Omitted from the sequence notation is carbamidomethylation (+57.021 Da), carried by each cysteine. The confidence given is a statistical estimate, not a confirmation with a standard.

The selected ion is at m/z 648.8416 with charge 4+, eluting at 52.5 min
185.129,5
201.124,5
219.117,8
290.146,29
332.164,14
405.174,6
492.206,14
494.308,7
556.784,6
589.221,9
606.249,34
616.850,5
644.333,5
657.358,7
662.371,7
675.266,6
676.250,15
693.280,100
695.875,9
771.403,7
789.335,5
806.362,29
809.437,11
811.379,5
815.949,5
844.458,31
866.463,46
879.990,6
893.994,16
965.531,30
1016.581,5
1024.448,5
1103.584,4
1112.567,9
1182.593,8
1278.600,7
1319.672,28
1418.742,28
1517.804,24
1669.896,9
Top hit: ATNKLENPSINHVVLGVISNSDDR
Reliability: 99%
Chemical formula: C109H182N34O39
Calculated monoisotopic mass: 2591.3303 Da
Cleavages seen: 13 of 23
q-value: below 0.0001
Protein's organism: Sordaria macrospora
Observed mass: 2591.337 Da
Assigned peaks: 201.124 (internal SI), 290.146 (y2), 405.174 (y3), 492.206 (y4), 589.221 (y5-NH3), 606.249 (y5), 644.333 (precursor-H2O++++), 657.358 (b6), 675.266 (y6-H2O), 676.250 (y6-NH3), 693.280 (y6), 771.403 (b7), 789.335 (y7-NH3), 806.362 (y7), 815.949 (b15++), 844.458 (b16++), 893.994 (b17++), 1319.672 (b12), 1418.742 (b13), 1517.804 (b14), 1669.896 (b16-H2O)

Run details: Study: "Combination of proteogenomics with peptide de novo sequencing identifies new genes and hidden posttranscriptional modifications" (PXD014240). Material from Sordaria macrospora was analysed. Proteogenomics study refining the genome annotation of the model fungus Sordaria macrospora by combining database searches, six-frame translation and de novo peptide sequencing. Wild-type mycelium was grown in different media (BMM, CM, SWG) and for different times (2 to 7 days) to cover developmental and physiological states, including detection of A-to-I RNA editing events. Sample conditions: strain: R19027 (wild type); genotype: wild type; genome: PRJNA391581; material: mycelium; time: 7 days; medium: BMM liquid medium; method: trypsin digestion, pH 8. Cleaved with trypsin.